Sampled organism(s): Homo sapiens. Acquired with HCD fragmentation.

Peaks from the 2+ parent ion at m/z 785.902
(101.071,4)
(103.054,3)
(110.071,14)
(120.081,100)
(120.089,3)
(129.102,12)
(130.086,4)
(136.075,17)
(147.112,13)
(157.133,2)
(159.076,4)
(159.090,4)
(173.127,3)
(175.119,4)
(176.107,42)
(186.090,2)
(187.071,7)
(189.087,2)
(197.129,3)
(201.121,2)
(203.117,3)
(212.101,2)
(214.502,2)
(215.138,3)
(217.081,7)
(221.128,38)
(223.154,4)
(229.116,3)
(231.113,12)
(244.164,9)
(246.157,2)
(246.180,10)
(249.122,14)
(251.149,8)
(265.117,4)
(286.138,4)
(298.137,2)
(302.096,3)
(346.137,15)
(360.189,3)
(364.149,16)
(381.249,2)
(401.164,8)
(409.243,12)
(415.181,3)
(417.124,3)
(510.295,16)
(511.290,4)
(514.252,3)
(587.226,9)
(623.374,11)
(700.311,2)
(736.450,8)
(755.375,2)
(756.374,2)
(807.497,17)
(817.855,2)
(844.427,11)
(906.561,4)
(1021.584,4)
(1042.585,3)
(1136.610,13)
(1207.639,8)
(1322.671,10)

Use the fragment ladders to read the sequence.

From precursor m/z 785.902 and charge 2+, the neutral mass comes to 1569.789 Da.

y series, read from the C-terminus, beginning at water plus a proton (19.018):
y1 147.112: +128.094 = K
y2 246.180: +99.068 = V
y3 409.243: +163.063 = Y
y4 510.295: +101.052 = T
y5 623.374: +113.079 = L/I
y6 736.450: +113.076 = L/I
y7 807.497: +71.047 = A
y8 906.561: +99.064 = V
y9 1021.584: +115.023 = D
y10 1136.610: +115.026 = D
y11 1207.639: +71.029 = A
y12 1322.671: +115.032 = D
Difference between MH+ and the last y ion: 248.13 = perhaps F + T (order unknown)

b fragments, read from the N-terminus, starting with one proton (1.007):
b2 249.122: +248.115 = perhaps F + T (order unknown)
b3 364.149: +115.027 = D

These steps get as far as [gap 248.115]DADDVALLTYVK, leaving the gaps open. L = Leu or Ile.

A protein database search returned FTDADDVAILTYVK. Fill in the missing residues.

FT accounts for the 248.115 gap (calc. 248.116).
Peptide mass: 1569.793 Da (calculated).

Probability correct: 99%
Peak identities: y1 (147.112), y2 (246.180), y3 (409.243), y4 (510.295), y5 (623.374), y6 (736.450), y7 (807.497), y8 (906.561), y9 (1021.584), y9(2+) (511.290), y10 (1136.610), y11 (1207.639), y12 (1322.671), b2 (249.122), b3 (364.149), y1-H2O (129.102), y1-NH3 (130.086), b2-H2O (231.113), b3-H2O (346.137), a2 (221.128), int. DA-CO (159.076), int. DA (187.071), int. TD-CO (189.087), int. LT-H2O (197.129), int. LT (215.138), int. TD (217.081), int. TY (265.117), int. DVA (286.138), int. DAD (302.096), int. ADDV (401.164), int. DADD (417.124), F immonium (120.081), Y immonium (136.075)